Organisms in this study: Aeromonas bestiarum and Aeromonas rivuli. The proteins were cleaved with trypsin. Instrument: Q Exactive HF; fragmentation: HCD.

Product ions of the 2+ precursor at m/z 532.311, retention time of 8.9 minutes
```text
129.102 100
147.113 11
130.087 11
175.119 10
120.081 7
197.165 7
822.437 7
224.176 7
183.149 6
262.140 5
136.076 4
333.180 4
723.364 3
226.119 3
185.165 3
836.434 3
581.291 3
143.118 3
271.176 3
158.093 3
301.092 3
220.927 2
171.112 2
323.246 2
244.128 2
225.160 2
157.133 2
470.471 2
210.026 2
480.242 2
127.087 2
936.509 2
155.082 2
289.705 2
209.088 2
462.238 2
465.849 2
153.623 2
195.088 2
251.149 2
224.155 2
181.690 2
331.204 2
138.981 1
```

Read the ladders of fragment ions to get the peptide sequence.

Since the precursor at m/z 532.311 has charge 2+, its neutral mass is 1062.607 Da.

y ladder, starting at 19.018 for water plus a proton, read from the C-terminus:
y1 147.113: +128.095 = K
y2 262.140: +115.027 = D
y3 333.180: +71.040 = A
y4 480.242: +147.062 = F
y5 581.291: +101.049 = T
y7 723.364: +142.073 = a mass that would fit A + A
y8 822.437: +99.073 = V
From the final y ion to the whole peptide (MH+): 241.18 = maybe K + L/I; order not shown

Putting the steps together: <gap 241.18>V<gap 142.073>TFADK. This is not a full sequence.

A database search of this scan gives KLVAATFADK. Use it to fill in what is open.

241.18: KL, 241.179 by calculation
142.073: AA, 142.074 by calculation
Peptide mass: 1062.607 Da (calculated).

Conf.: 99%
Matched peaks: {"immonium F": 120.081, "y1-H2O+": 129.102, "y1-NH3+": 130.087, "y1+": 147.113, "b2-H2O+": 224.176, "b2-NH3+": 225.160, "y2-H2O+": 244.128, "y2+": 262.140, "b3-H2O+": 323.246, "y3+": 333.180, "y4-H2O+": 462.238, "y4+": 480.242, "y5+": 581.291, "y7+": 723.364, "y8+": 822.437}